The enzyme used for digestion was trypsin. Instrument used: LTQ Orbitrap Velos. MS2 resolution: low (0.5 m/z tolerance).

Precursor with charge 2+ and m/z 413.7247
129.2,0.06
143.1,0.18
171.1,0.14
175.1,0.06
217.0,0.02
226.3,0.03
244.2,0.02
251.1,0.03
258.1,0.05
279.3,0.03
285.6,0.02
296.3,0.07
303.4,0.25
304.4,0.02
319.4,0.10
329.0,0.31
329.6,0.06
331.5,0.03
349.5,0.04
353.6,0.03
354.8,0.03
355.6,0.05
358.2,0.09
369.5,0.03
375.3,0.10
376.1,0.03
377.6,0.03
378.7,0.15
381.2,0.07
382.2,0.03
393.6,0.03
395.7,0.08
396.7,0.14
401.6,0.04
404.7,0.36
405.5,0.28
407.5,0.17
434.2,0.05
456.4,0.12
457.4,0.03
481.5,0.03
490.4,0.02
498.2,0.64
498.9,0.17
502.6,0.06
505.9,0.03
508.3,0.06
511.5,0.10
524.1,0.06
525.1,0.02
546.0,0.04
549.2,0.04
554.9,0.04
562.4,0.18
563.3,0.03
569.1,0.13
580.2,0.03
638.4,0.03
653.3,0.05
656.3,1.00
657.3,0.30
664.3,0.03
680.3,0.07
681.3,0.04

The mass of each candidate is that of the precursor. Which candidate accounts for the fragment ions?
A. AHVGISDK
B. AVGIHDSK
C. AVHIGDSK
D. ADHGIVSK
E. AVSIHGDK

The peptide is AVSIHGDK (E).

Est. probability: 0.99
Ion assignments: [(656.3, "y(6)"), (329.0, "y(6)^2+"), (378.7, "y(7)^2+"), (171.1, "b(2)"), (258.1, "b(3)"), (508.3, "b(5)"), (680.3, "b(7)"), (638.4, "y(6)-H2O"), (143.1, "a(2)"), (404.7, "precursor-H2O^2+"), (657.3, "y(6) 13C"), (681.3, "b(7) 13C")]